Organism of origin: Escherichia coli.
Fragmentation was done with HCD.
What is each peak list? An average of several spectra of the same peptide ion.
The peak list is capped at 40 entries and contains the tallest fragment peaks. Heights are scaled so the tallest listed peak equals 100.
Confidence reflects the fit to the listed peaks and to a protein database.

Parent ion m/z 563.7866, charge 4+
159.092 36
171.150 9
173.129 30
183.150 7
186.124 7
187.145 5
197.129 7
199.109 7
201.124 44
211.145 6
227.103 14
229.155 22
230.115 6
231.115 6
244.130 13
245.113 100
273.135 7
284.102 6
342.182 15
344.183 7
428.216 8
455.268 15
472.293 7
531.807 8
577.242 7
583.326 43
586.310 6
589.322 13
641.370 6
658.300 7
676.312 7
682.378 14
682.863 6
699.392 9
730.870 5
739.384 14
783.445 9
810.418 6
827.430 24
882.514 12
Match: EFWNVVNWDEAAARFAAKK
Posterior probability: 0.90
Modifications: none | Monoisotopic mass: 2251.1174 Da | Organism: Escherichia coli
Peaks accounted for: 159.09 [immonium W], 531.81 [y10++], 577.24 [b4], 589.32 [y11++], 658.30 [b5-H2O], 676.31 [b5], 730.87 [y13-NH3++], 739.38 [y13++]